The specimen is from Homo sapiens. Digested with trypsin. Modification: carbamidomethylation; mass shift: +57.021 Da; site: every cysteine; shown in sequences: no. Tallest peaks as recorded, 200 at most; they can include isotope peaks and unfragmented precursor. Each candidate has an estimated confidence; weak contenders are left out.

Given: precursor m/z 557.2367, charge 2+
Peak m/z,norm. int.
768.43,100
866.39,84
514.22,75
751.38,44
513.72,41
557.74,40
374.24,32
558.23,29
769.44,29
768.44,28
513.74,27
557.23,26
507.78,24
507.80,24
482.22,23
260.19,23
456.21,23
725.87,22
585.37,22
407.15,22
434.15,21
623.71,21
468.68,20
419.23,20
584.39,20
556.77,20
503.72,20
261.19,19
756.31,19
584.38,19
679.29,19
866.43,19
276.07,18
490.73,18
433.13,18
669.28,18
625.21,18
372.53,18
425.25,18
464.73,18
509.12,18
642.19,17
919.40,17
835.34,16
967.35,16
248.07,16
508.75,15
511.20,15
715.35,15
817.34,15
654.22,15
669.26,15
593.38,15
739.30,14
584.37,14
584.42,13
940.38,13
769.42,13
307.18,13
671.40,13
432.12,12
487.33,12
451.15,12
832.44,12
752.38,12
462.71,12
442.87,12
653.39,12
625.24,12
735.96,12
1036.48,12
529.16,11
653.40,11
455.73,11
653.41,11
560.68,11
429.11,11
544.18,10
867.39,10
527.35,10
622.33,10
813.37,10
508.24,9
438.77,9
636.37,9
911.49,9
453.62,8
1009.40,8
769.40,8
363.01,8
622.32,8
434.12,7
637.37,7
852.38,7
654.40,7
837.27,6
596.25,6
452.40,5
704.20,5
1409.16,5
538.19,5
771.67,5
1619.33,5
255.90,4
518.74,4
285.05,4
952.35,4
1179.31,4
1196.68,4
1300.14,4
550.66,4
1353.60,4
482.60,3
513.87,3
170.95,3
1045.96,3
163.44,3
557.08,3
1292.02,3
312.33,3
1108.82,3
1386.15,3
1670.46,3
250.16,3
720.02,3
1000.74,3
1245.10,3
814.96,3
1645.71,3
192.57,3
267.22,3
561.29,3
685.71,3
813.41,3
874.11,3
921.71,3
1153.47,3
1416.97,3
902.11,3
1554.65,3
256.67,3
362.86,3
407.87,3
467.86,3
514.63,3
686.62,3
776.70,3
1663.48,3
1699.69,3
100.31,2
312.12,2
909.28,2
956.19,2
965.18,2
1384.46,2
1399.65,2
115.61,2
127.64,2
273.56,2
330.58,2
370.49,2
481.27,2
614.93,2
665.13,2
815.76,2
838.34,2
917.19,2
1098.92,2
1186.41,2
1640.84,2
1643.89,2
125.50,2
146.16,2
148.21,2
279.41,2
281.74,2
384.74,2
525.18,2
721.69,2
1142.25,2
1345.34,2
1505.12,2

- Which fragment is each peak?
  * 248.07 = b2
* 374.24 = y3
* 432.12 = b4-H3PO4
* 464.73 = y8-H3PO4^2
* 487.33 = y4
* 508.24 = prec-H3PO4^2
* 513.72 = y8^2
* 529.16 = b5-H3PO4
* 584.38 = y5
* 653.40 = y6-H3PO4
* 654.40 = y6-H3PO4 13C
* 751.38 = y6
* 752.38 = y6 13C
* 756.31 = b7-H3PO4
* 768.43 = y7-H3PO4
* 769.42 = y7-H3PO4 13C
* 837.27 = b7-NH3
* 866.39 = y7
* 867.39 = y7 13C
* 967.35 = b8
* 1009.40 = y8-NH3

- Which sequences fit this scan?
  * SCDS[Phospho]PLNLK, probability 99%